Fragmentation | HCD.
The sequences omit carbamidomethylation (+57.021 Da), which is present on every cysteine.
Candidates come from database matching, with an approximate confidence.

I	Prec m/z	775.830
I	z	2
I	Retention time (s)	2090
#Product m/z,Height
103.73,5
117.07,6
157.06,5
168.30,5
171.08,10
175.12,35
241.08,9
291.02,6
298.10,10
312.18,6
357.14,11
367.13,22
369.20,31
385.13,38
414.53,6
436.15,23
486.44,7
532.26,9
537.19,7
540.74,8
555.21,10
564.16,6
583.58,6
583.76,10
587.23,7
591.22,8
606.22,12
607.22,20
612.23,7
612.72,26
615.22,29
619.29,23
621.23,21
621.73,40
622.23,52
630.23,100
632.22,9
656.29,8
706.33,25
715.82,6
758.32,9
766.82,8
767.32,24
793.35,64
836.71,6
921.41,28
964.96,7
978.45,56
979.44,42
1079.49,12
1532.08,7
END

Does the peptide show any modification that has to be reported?
Yes, this peptide has cyclisation to pyroglutamate on the N-terminus.

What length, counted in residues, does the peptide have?
Residue count: 15.

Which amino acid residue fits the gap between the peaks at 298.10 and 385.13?
The two peaks differ by 87.03; this matches serine (S), residue mass 87.03.

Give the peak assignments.
- y1 +R, 175.12
- y2 +H, 312.18
- y3 +G, 369.20
- y4 +Y, 532.26
- y5 +S, 619.29
- y6 +S, 706.33
- y7 +S, 793.35
- y8 +Q, 921.41
- y9 +G, 978.45
- y10 +T, 1079.49
- y11 2+ +S, 583.76
- b2 +(pyro)-QE, 241.08
- b3 +G, 298.10
- b4 +S, 385.13
- b7 +STG, 630.23
- b4-H2O, 367.13
- b6-H2O, 555.21
- b7-H2O, 612.23
- a4, 357.14
- prec-H2O 2+, 766.82
- prec-NH3 2+, 767.32

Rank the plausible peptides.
{"(pyro)-QEGSSTGQSSSYGHR": 0.99}

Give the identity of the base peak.
The peak at m/z 630.23 is b7: the first 7 residues (QEGSSTG), charge 1+.